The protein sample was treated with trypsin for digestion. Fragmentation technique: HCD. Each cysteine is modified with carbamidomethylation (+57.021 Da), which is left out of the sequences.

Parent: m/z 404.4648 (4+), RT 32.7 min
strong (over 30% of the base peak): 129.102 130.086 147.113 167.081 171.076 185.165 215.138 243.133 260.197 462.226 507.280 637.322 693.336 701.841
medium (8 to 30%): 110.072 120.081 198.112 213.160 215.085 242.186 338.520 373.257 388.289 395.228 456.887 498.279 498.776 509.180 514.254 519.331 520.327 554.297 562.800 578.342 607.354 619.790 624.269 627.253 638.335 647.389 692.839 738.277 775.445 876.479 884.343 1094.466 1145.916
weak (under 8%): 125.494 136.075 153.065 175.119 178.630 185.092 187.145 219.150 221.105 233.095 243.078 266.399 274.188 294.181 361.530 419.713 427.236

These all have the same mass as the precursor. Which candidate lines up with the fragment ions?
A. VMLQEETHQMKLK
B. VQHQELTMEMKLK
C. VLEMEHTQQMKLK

C

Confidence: very high
Matched peaks: 147.113 (y1); 260.197 (y2); 388.289 (y3); 519.331 (y4); 647.389 (y5); 775.445 (y6); 507.280 (y8^2+); 338.520 (y8^3+); 637.322 (y10^2+); 701.841 (y11^2+); 213.160 (b2); 129.102 (y1-H2O); 130.086 (y1-NH3); 242.186 (y2-H2O); 498.279 (y8-H2O^2+); 562.800 (y9-H2O^2+); 692.839 (y11-H2O^2+); 693.336 (y11-NH3^2+); 185.165 (a2); 215.138 (internal LE-CO); 243.133 (internal LE); 110.072 (immonium H); 498.776 (y8-H2O^2+ 13C)